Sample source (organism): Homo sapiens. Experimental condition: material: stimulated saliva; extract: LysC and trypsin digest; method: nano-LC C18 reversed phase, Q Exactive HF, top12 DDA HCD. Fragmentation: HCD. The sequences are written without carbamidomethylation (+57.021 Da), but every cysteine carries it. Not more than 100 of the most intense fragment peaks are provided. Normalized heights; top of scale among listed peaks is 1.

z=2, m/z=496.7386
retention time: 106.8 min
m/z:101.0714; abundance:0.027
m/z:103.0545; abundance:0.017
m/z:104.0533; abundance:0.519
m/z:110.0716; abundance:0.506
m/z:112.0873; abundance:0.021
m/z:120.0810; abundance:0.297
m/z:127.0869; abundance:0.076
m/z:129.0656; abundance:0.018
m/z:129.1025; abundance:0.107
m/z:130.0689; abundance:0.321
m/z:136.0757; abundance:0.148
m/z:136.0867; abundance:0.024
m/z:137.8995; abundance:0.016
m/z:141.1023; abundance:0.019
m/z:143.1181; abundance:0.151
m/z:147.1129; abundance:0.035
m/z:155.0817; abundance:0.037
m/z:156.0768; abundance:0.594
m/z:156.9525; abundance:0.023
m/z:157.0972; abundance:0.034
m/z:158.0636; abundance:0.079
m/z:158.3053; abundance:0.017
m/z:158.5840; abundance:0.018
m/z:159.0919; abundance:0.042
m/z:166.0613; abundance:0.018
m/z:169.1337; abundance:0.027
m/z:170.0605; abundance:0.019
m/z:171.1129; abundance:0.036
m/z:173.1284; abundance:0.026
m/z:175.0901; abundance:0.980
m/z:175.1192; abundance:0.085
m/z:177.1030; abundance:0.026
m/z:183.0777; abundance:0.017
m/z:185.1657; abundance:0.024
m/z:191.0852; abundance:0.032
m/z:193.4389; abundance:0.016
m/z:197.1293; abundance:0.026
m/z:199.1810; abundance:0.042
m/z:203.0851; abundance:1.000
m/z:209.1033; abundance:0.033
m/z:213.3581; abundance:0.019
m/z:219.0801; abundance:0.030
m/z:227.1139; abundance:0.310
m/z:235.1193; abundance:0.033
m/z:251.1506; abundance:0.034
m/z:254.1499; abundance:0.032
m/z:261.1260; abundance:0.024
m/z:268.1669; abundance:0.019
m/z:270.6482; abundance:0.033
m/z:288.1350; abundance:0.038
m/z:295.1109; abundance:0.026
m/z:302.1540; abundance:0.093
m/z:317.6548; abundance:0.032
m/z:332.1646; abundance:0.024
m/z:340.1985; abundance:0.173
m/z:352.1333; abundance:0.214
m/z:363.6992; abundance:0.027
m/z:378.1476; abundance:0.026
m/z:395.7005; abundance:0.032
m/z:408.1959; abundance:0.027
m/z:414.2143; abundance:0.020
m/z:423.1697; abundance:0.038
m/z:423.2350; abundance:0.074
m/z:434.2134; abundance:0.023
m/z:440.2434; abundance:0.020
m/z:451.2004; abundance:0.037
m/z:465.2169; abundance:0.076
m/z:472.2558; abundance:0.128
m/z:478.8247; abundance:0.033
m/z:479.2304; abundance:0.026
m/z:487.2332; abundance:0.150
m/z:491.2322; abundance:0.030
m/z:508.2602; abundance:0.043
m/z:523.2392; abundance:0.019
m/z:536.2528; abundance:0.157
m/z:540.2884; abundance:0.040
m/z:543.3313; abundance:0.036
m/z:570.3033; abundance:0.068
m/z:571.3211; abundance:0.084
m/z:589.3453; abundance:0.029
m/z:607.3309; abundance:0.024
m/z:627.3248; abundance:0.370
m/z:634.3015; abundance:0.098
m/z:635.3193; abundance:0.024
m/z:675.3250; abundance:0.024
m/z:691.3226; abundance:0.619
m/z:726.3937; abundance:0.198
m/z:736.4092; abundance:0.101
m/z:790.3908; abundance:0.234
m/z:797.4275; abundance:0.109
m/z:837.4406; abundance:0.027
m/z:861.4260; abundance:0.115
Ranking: {"MAVGFM[Oxidation]LAH": "99%"}
Molecular formula: C44H69N11O11S2
Intensity explained: 75%
Neutral mass: 991.463 Da
Stretches of unproven order: none
What each peak is: 104.0533 immonium M, 110.0716 immonium H, 120.0810 immonium F, 129.1025 internal VG-CO, 143.1181 internal AV-CO, 156.0768 y1+, 157.0972 internal VG, 171.1129 internal AV, 175.0901 a2+, 203.0851 b2+, 209.1033 y2-H2O+, 227.1139 y2+, 261.1260 internal M[Oxidation]L, 295.1109 internal FM[Oxidation], 302.1540 b3+, 317.6548 y5++, 332.1646 internal M[Oxidation]LA, 340.1985 y3+, 352.1333 internal GFM[Oxidation], 363.6992 y7-CH4SO++, 395.7005 y7++, 408.1959 internal FM[Oxidation]L, 423.2350 y4-CH4SO+, 451.2004 internal VGFM[Oxidation], 465.2169 internal GFM[Oxidation]L, 479.2304 internal FM[Oxidation]LA, 487.2332 y4+, 570.3033 y5-CH4SO+, 627.3248 y6-CH4SO+, 634.3015 y5+, 691.3226 y6+, 726.3937 y7-CH4SO+, 790.3908 y7+, 797.4275 y8-CH4SO+, 861.4260 y8+